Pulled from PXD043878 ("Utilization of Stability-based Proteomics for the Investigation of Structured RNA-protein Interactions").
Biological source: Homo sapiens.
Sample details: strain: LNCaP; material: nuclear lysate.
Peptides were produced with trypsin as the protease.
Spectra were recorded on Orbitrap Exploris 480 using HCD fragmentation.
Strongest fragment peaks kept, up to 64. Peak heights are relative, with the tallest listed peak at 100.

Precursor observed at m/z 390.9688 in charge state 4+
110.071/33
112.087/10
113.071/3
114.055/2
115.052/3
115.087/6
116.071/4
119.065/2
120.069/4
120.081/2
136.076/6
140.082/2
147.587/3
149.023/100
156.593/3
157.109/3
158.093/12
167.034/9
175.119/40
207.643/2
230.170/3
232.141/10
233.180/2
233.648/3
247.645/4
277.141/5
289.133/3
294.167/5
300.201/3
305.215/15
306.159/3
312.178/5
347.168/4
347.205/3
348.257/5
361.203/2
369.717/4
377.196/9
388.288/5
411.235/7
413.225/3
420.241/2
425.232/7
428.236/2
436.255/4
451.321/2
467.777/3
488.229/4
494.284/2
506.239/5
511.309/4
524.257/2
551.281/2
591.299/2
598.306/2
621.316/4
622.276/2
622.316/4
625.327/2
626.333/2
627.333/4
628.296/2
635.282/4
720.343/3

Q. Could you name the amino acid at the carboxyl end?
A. The residue is arginine (R).

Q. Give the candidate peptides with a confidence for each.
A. HRISK(tmtpro)EEAMR
Certainty: very strong

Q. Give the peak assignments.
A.
- 175.119: y1
- 306.159: y2
- 377.196: y3
- 506.239: y4
- 635.282: y5
- 294.167: b2
- 147.587: b2++
- 494.284: b4
- 247.645: b4++
- 157.109: y1-H2O
- 158.093: y1-NH3
- 289.133: y2-NH3
- 488.229: y4-H2O
- 277.141: b2-NH3
- 110.071: imm. H
- 112.087: imm. R-NH3
- 305.215: tag ion

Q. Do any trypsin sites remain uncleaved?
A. Yes, 2: after R2 and K5.

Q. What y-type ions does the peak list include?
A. y1, y2, y3, y4 and y5.

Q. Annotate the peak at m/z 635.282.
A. That peak, m/z 635.282, is y5: the last 5 residues (EEAMR), charge 1+.